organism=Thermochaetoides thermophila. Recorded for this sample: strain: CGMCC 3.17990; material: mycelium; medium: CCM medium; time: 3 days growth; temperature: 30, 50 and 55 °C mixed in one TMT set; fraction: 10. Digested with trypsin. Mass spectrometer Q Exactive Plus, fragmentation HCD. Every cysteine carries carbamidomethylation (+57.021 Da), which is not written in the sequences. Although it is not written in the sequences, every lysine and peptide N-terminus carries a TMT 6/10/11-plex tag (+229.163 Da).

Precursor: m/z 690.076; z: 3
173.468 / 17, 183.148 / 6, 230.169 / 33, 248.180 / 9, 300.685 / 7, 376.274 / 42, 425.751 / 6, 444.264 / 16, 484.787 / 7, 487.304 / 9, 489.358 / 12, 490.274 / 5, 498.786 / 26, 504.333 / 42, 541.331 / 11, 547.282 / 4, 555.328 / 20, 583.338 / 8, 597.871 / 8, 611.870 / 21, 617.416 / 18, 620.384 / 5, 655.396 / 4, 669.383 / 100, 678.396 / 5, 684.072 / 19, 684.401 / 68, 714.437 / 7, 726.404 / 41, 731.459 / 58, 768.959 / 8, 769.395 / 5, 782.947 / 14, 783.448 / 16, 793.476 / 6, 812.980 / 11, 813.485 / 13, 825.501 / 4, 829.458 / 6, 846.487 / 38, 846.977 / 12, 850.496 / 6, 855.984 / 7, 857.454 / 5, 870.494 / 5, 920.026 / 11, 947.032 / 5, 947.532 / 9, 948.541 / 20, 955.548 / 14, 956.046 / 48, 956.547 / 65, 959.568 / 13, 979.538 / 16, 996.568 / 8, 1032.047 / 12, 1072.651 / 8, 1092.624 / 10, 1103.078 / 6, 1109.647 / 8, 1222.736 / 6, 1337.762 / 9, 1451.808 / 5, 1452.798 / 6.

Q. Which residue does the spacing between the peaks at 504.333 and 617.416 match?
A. For a gap of 113.083, the match is leucine or isoleucine (L/I), with residue mass 113.084.

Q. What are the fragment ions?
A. y1 at 376.274 | y2 at 504.333 | y3 at 617.416 | y4 at 731.459 | y5 at 846.487 | y6 at 959.568 | y7 at 1072.651 | y12(2+) at 812.980 | y13(2+) at 870.494 | b2 at 444.264 | b3(2+) at 300.685 | b7 at 996.568 | b7(2+) at 498.786 | b8 at 1109.647 | b8(2+) at 555.328 | b9 at 1222.736 | b9(2+) at 611.870 | b10 at 1337.762 | b10(2+) at 669.383 | b11 at 1451.808 | b11(2+) at 726.404 | b12(2+) at 782.947 | b13(2+) at 846.977 | y2-NH3 at 487.304 | y4-NH3 at 714.437 | y5-NH3 at 829.458 | b3-NH3 at 583.338 | b5-NH3 at 793.476 | b6-NH3 at 850.496 | b6-NH3(2+) at 425.751 | b7-NH3 at 979.538 | b7-NH3(2+) at 490.274 | b8-NH3 at 1092.624 | precursor-H2O(3+) at 684.072 | precursor-NH3(3+) at 684.401 | whole tag at 230.169 | b12(2+) M+1 at 783.448 | y12(2+) M+1 at 813.485

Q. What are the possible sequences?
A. VDRPLGELIDNLQK (confidence 0.99)

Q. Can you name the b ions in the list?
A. b2, b3, b7, b8, b9, b10, b11, b12 and b13.